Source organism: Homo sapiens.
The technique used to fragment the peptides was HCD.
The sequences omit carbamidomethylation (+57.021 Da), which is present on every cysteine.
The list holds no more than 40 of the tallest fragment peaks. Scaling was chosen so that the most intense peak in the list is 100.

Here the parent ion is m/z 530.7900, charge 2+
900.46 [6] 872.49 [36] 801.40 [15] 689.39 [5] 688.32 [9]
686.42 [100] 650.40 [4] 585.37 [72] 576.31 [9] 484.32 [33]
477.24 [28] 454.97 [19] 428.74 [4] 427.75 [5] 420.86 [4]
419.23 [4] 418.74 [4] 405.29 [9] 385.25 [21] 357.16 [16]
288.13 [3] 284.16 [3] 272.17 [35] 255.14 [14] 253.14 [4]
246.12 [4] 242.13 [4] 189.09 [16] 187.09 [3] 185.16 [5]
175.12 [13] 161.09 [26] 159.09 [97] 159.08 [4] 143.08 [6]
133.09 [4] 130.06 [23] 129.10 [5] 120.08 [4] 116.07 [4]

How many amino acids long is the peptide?
Residue count: 9.

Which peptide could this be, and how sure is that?
1. TSWTTVIPR (prob. 0.99)

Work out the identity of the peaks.
159.09  W immonium
161.09  a2
175.12  y1
189.09  b2
255.14  y2-NH3
272.17  y2
288.13  internal WT
357.16  b3-H2O
385.25  y3
427.75  y7-H2O²⁺
484.32  y4
585.37  y5
686.42  y6
872.49  y7

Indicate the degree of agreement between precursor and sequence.
Error in ppm: -5.5 (calculated m/z 530.7929).